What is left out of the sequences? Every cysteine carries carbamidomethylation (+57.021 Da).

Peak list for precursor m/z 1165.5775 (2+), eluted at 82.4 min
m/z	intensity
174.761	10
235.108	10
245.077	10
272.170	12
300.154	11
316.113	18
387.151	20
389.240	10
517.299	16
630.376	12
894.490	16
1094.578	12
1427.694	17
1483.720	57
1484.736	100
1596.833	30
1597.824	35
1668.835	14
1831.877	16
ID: LADEAYALGGSTSAETYLQIEK
Est. probability: 90%
PTMs: none
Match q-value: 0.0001
Observed mass: 2329.140 Da
Residues whose order the peaks leave open: L1-D3, E4-A7, G9-S13, A14-E15, T16-Y17, I20-K22
Fragment matches:
174.761	10	unknown
235.108	10	unknown
245.077	10	unknown
272.170	12	unknown
300.154	11	b3
316.113	18	int. ADE
387.151	20	int. ADEA
389.240	10	y3
517.299	16	y4
630.376	12	y5
894.490	16	y7
1094.578	12	y9
1427.694	17	unknown
1483.720	57	y14
1484.736	100	unknown
1596.833	30	y15
1597.824	35	y15 isotope
1668.835	14	unknown
1831.877	16	unknown

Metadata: The sample was prepared from Microbacterium sp. Sample conditions: strain: HG3. The proteins had been digested by trypsin. The instrument used was Q Exactive HF.